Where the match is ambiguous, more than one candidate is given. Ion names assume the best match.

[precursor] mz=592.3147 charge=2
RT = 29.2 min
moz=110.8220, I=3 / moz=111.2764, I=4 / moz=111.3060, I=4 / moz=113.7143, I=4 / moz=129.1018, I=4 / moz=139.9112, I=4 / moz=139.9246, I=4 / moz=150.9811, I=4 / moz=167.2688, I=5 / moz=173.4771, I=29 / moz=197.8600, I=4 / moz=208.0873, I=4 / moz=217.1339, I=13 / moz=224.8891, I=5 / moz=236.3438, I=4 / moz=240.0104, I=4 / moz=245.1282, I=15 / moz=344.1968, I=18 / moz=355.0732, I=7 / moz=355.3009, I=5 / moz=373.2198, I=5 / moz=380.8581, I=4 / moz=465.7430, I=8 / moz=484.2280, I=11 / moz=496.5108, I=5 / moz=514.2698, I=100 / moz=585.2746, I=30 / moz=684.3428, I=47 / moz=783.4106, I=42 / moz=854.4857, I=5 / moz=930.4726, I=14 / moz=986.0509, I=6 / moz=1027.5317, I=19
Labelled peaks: y4 (484.2280) | y5 +T (585.2746) | y6 +V (684.3428) | y7 +V (783.4106) | y8 +F (930.4726) | y8(2+) (465.7430) | y9 +P (1027.5317) | y9(2+) (514.2698) | a2 (129.1018) | int PF-28 (217.1339) | int PF (245.1282) | int VPF (344.1968)
Top candidate: GVPFVVTHDGR
Est. probability: 0.99
Chemical formula: C53H82N16O15
Calculated monoisotopic mass: 1182.6146 Da
Mass error: +0.2 ppm
Matched intensity: 73%
Backbone bonds with an ion: 6 of 10
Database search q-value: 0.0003
Order not shown by the fragments: G1-V2, H8-R11

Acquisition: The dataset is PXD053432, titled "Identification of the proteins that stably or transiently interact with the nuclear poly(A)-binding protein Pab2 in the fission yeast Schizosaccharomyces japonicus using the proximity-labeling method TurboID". Sampled organism(s): Schizosaccharomyces japonicus. Sample conditions: material: vegetative cells; genotype: Pab2-TurboID fusion; treatment: bait: Pab2-TurboID proximity labeling; extract: streptavidin enrichment of biotinylated proteins. Protease: trypsin. Fragmentation was carried out by HCD, with Orbitrap Fusion as the instrument.